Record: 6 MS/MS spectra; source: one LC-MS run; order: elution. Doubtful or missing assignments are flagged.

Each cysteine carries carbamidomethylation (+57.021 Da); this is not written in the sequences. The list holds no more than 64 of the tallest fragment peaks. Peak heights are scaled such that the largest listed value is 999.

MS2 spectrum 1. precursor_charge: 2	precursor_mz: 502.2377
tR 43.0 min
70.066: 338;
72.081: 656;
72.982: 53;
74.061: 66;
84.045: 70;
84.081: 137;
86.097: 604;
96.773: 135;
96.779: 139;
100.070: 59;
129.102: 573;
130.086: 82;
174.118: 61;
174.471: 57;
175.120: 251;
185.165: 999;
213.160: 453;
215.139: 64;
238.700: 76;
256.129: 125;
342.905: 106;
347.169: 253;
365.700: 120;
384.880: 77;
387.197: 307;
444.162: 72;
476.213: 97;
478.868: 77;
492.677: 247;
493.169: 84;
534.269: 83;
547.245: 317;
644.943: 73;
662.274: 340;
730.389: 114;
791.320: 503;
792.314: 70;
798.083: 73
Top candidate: none found

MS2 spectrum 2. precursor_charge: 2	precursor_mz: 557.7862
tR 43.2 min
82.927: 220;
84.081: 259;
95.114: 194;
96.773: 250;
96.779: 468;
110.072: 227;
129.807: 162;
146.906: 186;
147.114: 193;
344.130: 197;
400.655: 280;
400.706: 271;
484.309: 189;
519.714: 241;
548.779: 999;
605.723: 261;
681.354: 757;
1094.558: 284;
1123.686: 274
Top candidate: no reliable match

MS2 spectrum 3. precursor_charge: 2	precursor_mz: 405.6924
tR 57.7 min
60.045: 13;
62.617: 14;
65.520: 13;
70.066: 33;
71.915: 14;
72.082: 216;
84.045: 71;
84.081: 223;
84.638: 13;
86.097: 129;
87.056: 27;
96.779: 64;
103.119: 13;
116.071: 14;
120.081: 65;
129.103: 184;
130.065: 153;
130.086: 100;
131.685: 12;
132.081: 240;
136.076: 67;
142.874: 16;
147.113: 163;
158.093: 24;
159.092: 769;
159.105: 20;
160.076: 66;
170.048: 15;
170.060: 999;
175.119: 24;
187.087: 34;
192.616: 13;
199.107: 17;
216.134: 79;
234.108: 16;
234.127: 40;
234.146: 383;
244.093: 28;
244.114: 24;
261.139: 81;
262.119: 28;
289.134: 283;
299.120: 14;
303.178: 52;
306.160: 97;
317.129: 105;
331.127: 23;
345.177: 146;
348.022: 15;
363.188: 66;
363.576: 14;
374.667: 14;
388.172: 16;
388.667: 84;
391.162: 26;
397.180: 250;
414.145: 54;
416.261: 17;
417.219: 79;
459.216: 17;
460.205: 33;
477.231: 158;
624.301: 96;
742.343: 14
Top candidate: WFDSAGK - outside chance, 25%
Identified fragments: {"y_1+": 147.113, "y_5+": 477.231, "y_6+": 624.301, "y_1-H2O+": 129.103, "y_1-NH3+": 130.086, "y_4-NH3+": 345.177, "y_5-H2O+": 459.216, "y_5-NH3+": 460.205, "a_2+": 306.160, "precursor-NH3++": 397.180, "int. DSAG": 331.127, "imm(S)": 60.045, "imm(K-NH3)": 84.081, "imm(F)": 120.081, "imm(W)": 159.092}

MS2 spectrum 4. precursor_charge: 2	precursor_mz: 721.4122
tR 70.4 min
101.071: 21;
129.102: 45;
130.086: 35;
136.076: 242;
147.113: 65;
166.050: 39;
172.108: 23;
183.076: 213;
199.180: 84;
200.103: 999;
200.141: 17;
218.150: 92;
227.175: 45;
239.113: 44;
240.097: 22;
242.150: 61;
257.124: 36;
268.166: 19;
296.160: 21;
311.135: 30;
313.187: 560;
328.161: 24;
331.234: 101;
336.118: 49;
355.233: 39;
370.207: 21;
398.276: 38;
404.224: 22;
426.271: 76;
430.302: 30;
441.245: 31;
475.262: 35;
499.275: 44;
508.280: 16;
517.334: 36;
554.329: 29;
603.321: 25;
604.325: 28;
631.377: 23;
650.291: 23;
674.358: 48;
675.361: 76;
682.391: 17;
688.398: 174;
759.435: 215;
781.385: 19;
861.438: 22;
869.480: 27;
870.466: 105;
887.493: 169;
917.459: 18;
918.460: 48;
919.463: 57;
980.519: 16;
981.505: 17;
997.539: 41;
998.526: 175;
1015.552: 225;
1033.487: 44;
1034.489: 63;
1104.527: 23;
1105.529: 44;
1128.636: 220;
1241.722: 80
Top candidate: AQIIQQAGNSVLAK selected as M+1 - probable, 90%
Identified fragments: {"y_1+": 147.113, "y_2+": 218.150, "y_3+": 331.234, "y_4+": 430.302, "y_5+": 517.334, "y_6+": 631.377, "y_7+": 688.398, "y_8+": 759.435, "y_9+": 887.493, "y_10+": 1015.552, "y_10++": 508.280, "y_11+": 1128.636, "y_12+": 1241.722, "b_2+": 200.103, "b_3+": 313.187, "b_4+": 426.271, "b_5+": 554.329, "b_6+": 682.391, "y_1-H2O+": 129.102, "y_1-NH3+": 130.086, "y_2-H2O+": 200.141, "y_9-H2O+": 869.480, "y_9-NH3+": 870.466, "y_10-H2O+": 997.539, "y_10-NH3+": 998.526, "y_10-H2O++": 499.275, "b_2-NH3+": 183.076, "b_3-NH3+": 296.160, "a_2+": 172.108, "a_4+": 398.276, "int. II-CO": 199.180, "int. II": 227.175, "int. QI": 242.150, "int. QQ": 257.124, "int. QQA": 328.161, "int. QII": 355.233, "int. IQQ": 370.207, "int. IQQA": 441.245, "imm(Q)": 101.071}
Probable second peptide in the scan: DGYADGWAQAGTAR/2 at m/z 719.82, with b_3+ 336.118, y_4+ 404.224, y_5+ 475.262, y_6+ 603.321, y_7+ 674.358, y_9+ 917.459

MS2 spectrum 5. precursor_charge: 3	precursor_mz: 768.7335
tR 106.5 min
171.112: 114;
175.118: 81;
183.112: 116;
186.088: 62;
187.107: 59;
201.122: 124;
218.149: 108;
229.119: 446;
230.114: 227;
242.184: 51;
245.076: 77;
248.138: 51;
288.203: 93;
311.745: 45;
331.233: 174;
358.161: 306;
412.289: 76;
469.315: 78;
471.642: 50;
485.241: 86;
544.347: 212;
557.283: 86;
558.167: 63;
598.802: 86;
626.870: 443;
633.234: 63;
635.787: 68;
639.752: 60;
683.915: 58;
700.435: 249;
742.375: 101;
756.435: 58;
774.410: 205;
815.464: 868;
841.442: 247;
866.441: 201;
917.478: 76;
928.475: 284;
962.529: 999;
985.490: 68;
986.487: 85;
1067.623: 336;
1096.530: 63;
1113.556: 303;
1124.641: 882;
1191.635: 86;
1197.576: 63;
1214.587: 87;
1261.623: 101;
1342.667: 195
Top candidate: unassigned

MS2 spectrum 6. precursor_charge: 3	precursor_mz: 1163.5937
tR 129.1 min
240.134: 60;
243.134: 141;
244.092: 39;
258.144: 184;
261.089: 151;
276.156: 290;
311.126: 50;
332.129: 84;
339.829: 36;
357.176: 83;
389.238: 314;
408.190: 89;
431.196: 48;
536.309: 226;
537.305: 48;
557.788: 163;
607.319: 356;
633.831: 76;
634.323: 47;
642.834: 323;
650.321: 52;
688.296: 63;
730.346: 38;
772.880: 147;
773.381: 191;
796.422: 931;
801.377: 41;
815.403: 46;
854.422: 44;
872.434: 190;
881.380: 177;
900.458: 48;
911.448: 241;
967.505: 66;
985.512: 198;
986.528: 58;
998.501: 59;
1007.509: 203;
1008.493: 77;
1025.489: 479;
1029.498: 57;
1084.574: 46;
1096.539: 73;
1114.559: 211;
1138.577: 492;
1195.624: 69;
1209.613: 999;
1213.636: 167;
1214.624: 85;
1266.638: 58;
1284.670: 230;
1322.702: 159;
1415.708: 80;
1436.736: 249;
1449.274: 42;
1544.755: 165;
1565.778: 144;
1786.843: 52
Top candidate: no reliable match

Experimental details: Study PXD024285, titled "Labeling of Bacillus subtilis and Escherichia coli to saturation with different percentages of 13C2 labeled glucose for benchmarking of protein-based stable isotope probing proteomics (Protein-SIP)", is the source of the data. Organisms in this study: Escherichia coli and Bacillus subtilis subsp. subtilis 6051-HGW. Conditions of this sample: strain: K12; material: cells; medium: M9 minimal medium with glucose; treatment: glucose-2-13C labeling; dose: 0% 13C2 glucose (natural abundance). Proteins were proteolysed with trypsin. The mass spectrometer used was Q Exactive Plus, with HCD as the fragmentation method.